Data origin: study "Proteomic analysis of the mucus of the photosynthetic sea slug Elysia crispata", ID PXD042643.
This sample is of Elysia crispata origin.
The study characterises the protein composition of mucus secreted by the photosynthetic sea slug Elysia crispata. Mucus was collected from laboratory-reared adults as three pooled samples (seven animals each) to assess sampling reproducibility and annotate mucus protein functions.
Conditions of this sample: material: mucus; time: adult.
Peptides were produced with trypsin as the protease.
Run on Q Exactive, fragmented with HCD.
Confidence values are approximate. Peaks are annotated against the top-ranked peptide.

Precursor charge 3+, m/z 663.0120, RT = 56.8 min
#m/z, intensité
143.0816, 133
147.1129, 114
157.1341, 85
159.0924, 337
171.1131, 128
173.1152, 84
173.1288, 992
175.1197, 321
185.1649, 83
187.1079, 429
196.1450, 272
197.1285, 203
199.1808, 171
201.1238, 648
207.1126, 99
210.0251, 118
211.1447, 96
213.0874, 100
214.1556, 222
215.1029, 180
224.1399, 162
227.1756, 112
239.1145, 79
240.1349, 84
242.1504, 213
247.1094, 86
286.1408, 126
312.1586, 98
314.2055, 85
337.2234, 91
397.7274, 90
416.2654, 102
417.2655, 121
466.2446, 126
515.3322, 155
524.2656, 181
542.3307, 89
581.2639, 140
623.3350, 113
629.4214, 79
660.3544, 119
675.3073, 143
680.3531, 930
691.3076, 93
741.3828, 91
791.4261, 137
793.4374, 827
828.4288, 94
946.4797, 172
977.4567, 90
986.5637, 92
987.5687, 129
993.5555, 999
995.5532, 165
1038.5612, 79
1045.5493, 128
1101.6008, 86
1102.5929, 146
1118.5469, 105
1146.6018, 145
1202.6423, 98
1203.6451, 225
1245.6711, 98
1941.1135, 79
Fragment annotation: {"y1 +K": 147.1129, "y8": 946.4797, "y9 +V": 1045.5493, "y10 +T": 1146.6018, "y11 +V": 1245.6711, "y11++": 623.3350, "b2 +DV": 215.1029, "a2": 187.1079}
Candidates, best first: {"DVEIGDIVTVGEC(cam)RPLSK": "90%"}
Elemental formula: C84H143N23O30S; Matched intensity: 11%; Cleavages seen: 6 of 17; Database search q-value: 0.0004; Neutral mass: 1986.014 Da